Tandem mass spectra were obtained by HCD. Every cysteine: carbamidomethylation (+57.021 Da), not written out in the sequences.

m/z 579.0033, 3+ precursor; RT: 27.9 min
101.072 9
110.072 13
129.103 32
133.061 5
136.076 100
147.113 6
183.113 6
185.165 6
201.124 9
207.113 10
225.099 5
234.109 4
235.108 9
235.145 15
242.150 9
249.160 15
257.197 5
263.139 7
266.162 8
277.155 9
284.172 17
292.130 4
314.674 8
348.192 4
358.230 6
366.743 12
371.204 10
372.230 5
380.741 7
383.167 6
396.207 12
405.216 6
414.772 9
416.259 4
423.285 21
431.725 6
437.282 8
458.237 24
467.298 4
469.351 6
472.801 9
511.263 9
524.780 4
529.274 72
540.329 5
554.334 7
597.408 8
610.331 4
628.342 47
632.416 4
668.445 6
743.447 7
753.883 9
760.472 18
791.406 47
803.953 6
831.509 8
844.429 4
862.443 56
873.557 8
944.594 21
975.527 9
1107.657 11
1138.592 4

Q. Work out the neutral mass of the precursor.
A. 1733.988 Da, obtained as 3 × (m/z − 1.00728).

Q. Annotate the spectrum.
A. {"y1 +K": 147.113, "y2 +H": 284.172, "y3 +S": 371.204, "y4 +S": 458.237, "y5 +A": 529.274, "y6 +V": 628.342, "y6^2+": 314.674, "y7 +Y": 791.406, "y7^2+": 396.207, "y8 +A": 862.443, "y8^2+": 431.725, "y9 +L": 975.527, "y10 +Y": 1138.592, "y14^2+": 803.953, "b2 +KK": 257.197, "b2^2+": 129.103, "b4 +VI": 469.351, "b5 +Q": 597.408, "b6 +Y": 760.472, "b6^2+": 380.741, "b7 +L": 873.557, "b7^2+": 437.282, "b8 +A": 944.594, "b8^2+": 472.801, "b9 +Y": 1107.657, "b9^2+": 554.334, "y2-H2O": 266.162, "y5-H2O": 511.263, "y6-H2O": 610.331, "y8-H2O": 844.429, "b6-NH3": 743.447, "b6-NH3^2+": 372.230, "int(AY-CO)": 207.113, "int(SH)": 225.099, "int(AY)": 235.108, "int(YV-CO)": 235.145, "int(IQ)": 242.150, "int(YL-CO)": 249.160, "int(YV)": 263.139, "int(YL)": 277.155, "int(QY)": 292.130, "int(YLA)": 348.192, "int(ASSH)": 383.167, "int(IQY)": 405.216, "imm(Q)": 101.072, "imm(H)": 110.072, "imm(Y)": 136.076}

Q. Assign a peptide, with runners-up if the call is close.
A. KKVIQYLAYVASSHK - very high

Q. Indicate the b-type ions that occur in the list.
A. b2, b4, b5, b6, b7, b8 and b9.

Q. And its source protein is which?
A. Myosin-9 (MYH9, P35579), residues 185 to 199.